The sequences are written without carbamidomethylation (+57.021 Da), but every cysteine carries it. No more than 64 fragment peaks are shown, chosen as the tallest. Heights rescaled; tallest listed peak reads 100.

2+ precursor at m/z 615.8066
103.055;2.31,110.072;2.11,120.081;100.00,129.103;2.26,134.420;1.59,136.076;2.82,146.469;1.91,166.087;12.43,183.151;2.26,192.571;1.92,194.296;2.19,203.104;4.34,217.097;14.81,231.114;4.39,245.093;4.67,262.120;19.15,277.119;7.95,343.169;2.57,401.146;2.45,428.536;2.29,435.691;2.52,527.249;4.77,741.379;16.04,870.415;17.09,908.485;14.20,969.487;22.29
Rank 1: FNVETLPLEF with a sodium ion in place of a proton (+21.982 Da) (unlocalised) (0.90)
Precursor neutral mass: 1229.599 Da
Peak identities: 120.081 F immonium; 969.487 y8+; 262.120 b2+; 870.415 y7+; 741.379 y6+; 166.087 y1+; 527.249 y4+; 245.093 b2-NH3+

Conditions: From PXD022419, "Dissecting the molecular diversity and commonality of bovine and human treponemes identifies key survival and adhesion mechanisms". Experimental condition: material: cell pellet. Proteolysis was carried out with trypsin. MS instrument: Q Exactive.